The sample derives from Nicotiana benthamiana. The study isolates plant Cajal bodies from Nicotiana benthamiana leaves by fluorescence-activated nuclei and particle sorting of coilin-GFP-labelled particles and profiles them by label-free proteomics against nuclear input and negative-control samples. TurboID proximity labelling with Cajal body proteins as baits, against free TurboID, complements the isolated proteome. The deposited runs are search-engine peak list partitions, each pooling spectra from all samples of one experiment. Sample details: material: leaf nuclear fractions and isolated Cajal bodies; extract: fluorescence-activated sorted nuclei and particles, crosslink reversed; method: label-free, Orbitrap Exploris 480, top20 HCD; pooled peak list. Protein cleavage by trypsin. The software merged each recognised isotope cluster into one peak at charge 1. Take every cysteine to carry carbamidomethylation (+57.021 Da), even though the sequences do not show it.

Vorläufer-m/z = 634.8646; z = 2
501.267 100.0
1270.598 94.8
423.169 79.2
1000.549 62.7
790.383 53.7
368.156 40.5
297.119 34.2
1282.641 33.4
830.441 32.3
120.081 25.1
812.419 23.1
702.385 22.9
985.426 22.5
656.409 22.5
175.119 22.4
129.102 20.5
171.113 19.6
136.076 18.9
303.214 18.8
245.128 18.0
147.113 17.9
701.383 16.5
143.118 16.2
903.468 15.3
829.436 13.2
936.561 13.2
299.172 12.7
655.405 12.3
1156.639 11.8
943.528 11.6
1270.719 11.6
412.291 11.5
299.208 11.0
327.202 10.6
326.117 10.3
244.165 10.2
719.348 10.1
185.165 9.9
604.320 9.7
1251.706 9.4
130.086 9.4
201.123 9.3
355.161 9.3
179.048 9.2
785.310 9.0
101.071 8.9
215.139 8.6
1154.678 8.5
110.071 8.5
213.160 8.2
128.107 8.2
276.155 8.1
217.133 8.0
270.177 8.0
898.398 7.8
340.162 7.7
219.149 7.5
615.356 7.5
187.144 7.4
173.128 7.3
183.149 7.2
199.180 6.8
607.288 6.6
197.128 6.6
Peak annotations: y1 (147.113) | y2 (276.155) | y4 (501.267) | y6 (701.383) | y7 (829.436) | b2 (171.113) | b4 (327.202) | y1-H2O (129.102) | y1-NH3 (130.086) | y7-NH3 (812.419) | a2 (143.118) | a4 (299.208) | GLQ internal (299.172) | PQE internal (355.161) | imm(Q) (101.071)
Proposed sequence: LGVGLQSLPQEK
Confidence in the match: 99%
PTMs: none | Chemical formula: C56H97N15O18 | Mass error: +0.8 ppm | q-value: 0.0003